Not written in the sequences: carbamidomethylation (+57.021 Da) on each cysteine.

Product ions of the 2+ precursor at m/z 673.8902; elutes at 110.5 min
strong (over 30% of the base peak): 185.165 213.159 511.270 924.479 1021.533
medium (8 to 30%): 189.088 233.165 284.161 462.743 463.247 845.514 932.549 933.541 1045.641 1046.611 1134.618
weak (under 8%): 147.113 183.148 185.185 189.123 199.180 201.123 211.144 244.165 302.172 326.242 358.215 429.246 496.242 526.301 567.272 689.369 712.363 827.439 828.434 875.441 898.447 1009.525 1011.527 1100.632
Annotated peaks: y1 = 147.113, y4 = 496.242, y5 = 567.272, y8 = 924.479, y8²⁺ = 462.743, y9 = 1021.533, y9²⁺ = 511.270, y10 = 1134.618, b2 = 213.159, b3 = 326.242, a2 = 185.165, int IP-CO = 183.148, int IP = 211.144, int PFL = 358.215, int PFLA = 429.246, int PPFLA = 526.301, int PPFLAY = 689.369, y8²⁺ 13C = 463.247
Proposed sequence: IVIPPFLAYGEK [99%]
Modified residues: none
Formula: C67H103N13O16
Calculated monoisotopic mass: 1345.7646 Da
Explained intensity: 68%
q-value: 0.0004
Order not fixed by the main ion series: I1-V2, P5-L7, Y9-E11

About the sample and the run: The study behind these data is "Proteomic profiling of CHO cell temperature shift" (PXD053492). Source organism: Cricetulus griseus. Digestion of the proteins employed trypsin. Note that the data were acquired on Orbitrap Eclipse with HCD fragmentation.